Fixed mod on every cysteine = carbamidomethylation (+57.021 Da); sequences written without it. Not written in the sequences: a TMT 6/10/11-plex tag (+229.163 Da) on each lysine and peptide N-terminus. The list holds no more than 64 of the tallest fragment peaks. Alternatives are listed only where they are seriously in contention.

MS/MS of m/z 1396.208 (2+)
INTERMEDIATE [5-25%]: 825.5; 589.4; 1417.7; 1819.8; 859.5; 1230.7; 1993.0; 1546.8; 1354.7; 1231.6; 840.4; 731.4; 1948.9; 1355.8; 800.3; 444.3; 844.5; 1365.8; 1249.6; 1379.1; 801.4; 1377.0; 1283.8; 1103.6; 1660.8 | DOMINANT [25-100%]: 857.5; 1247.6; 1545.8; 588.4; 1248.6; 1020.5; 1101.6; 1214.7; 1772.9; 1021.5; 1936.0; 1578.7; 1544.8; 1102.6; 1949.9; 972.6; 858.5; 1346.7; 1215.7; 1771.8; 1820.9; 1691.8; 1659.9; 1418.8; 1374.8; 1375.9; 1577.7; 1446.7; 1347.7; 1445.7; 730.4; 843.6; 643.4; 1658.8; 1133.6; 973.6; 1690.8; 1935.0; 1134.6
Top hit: ITAQSIEELCAVNLYGPDAQVDR
Confidence: high, 99%
Not ruled out: -
Matched intensity: 74%
Cleavages seen: 15 of 22
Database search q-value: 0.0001
From protein: DNA-dependent protein kinase catalytic subunit (PRKDC, P78527)
Species: Homo sapiens
Order not fixed by the main ion series: I1-T2, A3-Q4, P17-D18, A19-R23
Assignments: y5 at 588.4, y7 at 800.3, y8 at 857.5, y9 at 1020.5, y10 at 1133.6, y11 at 1247.6, y12 at 1346.7, y13 at 1417.7, y14 at 1577.7, y15 at 1690.8, y16 at 1819.8, y17 at 1948.9, b2 at 444.3, b4 at 643.4, b5 at 730.4, b6 at 843.6, b7 at 972.6, b8 at 1101.6, b9 at 1214.7, b10 at 1374.8, b11 at 1445.7, b12 at 1544.8, b13 at 1658.8, b14 at 1771.8, b15 at 1935.0, y8-NH3 at 840.4, y11-NH3 at 1230.7, b6-H2O at 825.5, y5+i at 589.4, b5+i at 731.4, b6+i at 844.5, y8+i at 858.5, b7+i at 973.6, y9+i at 1021.5, b8+i at 1102.6, y10+i at 1134.6, b9+i at 1215.7, y11-NH3+i at 1231.6, y11+i at 1248.6, y12+i at 1347.7, b10+i at 1375.9, b11+i at 1446.7, b14+i at 1772.9

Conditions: This sample is of Homo sapiens origin. Sample details: fraction: 5. The protein sample was treated with trypsin for digestion. The measurements used Orbitrap Fusion Lumos as the mass spectrometer and CID for fragmentation. Expect fragment mass errors of up to 0.5 m/z.